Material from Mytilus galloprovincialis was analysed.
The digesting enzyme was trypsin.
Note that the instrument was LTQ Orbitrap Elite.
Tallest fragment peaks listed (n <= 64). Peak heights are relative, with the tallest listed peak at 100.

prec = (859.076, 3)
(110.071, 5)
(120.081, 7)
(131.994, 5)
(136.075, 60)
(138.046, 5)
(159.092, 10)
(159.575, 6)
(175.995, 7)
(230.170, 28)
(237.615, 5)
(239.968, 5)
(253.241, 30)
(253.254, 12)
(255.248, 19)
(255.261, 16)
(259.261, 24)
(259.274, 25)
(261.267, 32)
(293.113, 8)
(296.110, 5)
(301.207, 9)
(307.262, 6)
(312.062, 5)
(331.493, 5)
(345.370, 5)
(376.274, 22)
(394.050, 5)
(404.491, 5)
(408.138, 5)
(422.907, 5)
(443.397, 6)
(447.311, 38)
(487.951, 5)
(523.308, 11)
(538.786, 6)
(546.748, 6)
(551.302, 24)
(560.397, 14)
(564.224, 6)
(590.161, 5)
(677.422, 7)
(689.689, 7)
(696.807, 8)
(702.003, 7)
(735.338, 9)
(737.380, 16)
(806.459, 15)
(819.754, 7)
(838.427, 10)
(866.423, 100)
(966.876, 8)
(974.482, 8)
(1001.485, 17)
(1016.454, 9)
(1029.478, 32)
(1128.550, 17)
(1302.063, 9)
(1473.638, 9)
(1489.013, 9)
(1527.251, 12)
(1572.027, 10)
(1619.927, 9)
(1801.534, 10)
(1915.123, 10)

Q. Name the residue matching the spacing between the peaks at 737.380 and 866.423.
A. Difference 129.043, in line with glutamate (E) (residue mass 129.043).

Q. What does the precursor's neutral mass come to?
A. 2574.206 Da, the result of (m/z minus 1.00728) times 3.

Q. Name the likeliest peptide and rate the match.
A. [TMT6plex]-ASYWEYVYEDSM[Oxidation]DMIAK[TMT6plex]
Est. probability: 95%

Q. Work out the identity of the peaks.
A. [(866.423, "b5"), (136.075, "Y immonium"), (447.311, "y2"), (1029.478, "b6"), (230.170, "intact tag"), (551.302, "b3"), (376.274, "y1"), (1001.485, "a6"), (1128.550, "b7"), (737.380, "b4"), (806.459, "y5"), (560.397, "y3"), (523.308, "a3"), (838.427, "a5"), (159.092, "W immonium"), (301.207, "b1"), (293.113, "internal-EY"), (408.138, "internal-YED")]

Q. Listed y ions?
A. y1, y2, y3 and y5.

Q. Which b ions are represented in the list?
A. b1, b3, b4, b5, b6 and b7.

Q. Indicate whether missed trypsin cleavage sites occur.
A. Missed cleavages: none.